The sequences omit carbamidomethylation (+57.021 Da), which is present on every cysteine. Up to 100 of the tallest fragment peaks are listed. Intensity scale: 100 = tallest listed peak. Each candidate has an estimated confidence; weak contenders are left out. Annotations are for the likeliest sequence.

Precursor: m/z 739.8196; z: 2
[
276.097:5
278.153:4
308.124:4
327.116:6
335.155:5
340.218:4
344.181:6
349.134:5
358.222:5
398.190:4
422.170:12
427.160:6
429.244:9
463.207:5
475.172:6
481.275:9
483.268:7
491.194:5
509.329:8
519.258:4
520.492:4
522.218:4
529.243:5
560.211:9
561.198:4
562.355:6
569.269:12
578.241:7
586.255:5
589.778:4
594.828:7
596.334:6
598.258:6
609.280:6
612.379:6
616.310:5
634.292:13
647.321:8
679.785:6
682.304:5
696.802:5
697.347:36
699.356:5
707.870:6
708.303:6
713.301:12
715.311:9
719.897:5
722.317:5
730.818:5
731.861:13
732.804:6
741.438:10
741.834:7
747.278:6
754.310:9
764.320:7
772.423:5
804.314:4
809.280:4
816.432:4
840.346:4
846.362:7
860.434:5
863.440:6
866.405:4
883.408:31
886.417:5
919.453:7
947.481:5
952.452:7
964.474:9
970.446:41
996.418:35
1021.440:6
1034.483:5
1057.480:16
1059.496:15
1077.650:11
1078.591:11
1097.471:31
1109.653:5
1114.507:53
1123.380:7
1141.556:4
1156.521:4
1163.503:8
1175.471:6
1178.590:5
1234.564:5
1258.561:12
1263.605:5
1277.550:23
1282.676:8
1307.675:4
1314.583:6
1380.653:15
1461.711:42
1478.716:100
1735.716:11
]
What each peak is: y2 +MK (278.153), y5 +SGF (569.269), y7 +GA (697.347), y8 +W (883.408), y9 +S (970.446), y10 +S (1057.480), y10(2+) (529.243), y11 +G (1114.507), y12 +Y (1277.550), b4 (422.170), y9-18 (952.452), y11-17 (1097.471), b5-18 (491.194), p-18(2+) (730.818), internal-SYG (308.124)
Peptide matches:
  NSYGSSWGASGFMK (99%)
Modified residues: none
Explained intensity: 29%
Cleavages seen: 8 of 13
Measured neutral mass: 1477.625 Da

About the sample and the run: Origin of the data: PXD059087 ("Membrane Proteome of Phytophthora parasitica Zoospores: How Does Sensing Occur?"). The biological material was derived from Phytophthora nicotianae. Recorded for this sample: material: zoospore flagella membrane fraction; time: zoospore stage; medium: V8 liquid medium, then 2% water agar for 7 days, zoospores released in water; extract: membrane-enriched (Mem-PER), SDS-PAGE gel band in-gel tryptic digest. Enzyme used for proteolysis: trypsin. For these measurements the instrument was timsTOF Pro.